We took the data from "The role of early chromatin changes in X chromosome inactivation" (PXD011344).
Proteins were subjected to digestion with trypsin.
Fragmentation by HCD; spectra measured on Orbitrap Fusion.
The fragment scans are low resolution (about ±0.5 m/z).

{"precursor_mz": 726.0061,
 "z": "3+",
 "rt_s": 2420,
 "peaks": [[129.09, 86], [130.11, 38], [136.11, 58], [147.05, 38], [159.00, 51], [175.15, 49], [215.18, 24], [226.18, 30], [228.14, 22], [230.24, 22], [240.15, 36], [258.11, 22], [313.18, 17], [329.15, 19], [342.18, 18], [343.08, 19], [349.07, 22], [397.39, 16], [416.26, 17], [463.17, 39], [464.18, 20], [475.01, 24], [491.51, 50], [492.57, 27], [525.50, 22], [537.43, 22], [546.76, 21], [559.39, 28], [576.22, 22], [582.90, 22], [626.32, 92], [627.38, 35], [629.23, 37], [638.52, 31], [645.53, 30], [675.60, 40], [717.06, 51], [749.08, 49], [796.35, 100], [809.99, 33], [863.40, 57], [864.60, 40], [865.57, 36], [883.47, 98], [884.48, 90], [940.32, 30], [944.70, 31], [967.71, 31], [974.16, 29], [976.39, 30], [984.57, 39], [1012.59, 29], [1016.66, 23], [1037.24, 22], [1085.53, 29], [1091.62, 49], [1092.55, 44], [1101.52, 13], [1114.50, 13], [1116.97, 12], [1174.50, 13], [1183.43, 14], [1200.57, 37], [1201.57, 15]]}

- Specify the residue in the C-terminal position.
  Lysine, written K.

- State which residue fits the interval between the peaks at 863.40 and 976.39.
  With a residue mass of 113.08, leucine or isoleucine (L/I) matches the gap of 112.99.

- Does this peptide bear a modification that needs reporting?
  Negative.

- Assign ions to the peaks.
  y1 (147.05); y3 (349.07); y3(2+) (175.15); y4 (463.17); y5 (626.32); y7 (796.35); y8 (883.47); y9 (984.57); y10 (1085.53); y11 (1200.57); y18(2+) (1016.66); b8 (863.40); b9 (976.39); b10 (1091.62); y1-H2O (129.09); b11-H2O (1174.50); b10-H2O(2+) or y14-H2O(3+) (537.43); immonium Y (136.11); immonium W (159.00); y5 iso1 (627.38); y11 iso1 (1201.57)

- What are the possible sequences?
  * SGSSETKWIDTTSGIYNSDK: confident

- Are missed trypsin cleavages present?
  The peptide has 1, after K7.

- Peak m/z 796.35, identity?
  For m/z 796.35, the assignment is y7: the last 7 residues (GIYNSDK), charge 1+.

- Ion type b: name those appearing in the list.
  b8, b9 and b10.

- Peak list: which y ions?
  y1, y3, y4, y5, y7, y8, y9, y10, y11 and y18.